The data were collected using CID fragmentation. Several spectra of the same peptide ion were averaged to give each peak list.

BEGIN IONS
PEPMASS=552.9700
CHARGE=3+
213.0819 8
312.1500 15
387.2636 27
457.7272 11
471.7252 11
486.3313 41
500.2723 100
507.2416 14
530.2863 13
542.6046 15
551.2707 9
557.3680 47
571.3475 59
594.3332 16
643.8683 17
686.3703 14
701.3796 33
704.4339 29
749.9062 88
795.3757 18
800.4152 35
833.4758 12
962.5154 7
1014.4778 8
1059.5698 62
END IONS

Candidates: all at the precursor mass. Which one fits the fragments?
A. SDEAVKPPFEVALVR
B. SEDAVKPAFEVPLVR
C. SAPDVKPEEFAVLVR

C = SAPDVKPEEFAVLVR. Matched b and y fragment ions: 3 for A, 1 for B and 12 for C.

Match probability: 99%
Ions assigned: {"500.2723": "y(13)+++", "749.9062": "y(13)++", "1059.5698": "y(9)", "557.3680": "y(5)", "486.3313": "y(4)", "701.3796": "y(12)++", "704.4339": "y(6)", "387.2636": "y(3)", "643.8683": "y(11)++", "594.3332": "y(10)++", "312.1500": "int(PDV)", "530.2863": "y(9)++", "833.4758": "y(7)", "213.0819": "int(PD)", "962.5154": "y(8)"}